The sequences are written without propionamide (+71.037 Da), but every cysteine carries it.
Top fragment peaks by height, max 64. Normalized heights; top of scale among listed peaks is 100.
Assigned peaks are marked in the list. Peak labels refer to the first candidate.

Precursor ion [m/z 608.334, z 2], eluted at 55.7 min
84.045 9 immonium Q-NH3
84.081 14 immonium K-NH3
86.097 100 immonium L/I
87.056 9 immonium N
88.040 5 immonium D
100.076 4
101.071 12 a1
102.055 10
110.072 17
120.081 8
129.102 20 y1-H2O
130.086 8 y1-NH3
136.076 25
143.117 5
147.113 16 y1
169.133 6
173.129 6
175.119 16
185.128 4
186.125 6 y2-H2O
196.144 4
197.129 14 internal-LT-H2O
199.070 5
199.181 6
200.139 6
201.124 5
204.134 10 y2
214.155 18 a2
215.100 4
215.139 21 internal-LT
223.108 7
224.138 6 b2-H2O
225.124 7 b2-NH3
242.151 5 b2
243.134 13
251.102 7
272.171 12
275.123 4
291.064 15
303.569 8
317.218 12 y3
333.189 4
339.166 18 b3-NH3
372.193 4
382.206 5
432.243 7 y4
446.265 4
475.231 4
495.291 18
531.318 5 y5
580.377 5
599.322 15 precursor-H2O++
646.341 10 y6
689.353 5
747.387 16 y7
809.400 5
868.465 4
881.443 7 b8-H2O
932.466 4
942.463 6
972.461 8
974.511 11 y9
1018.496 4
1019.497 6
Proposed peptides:
1. QLNLTDVDLGK (prob. 99%)
PTMs: none; Formula: C52H90N14O19; Theoretical neutral mass: 1214.6507 Da; Matched intensity: 57%; Bond coverage: 8 of 10; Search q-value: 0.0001; Protein: Tumor necrosis factor receptor superfamily member 6 (FAS, P51867)

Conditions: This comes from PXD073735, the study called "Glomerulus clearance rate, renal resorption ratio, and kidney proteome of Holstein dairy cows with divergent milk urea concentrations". Species: Bos taurus. For digestion, trypsin was used. The data come from Q Exactive HF.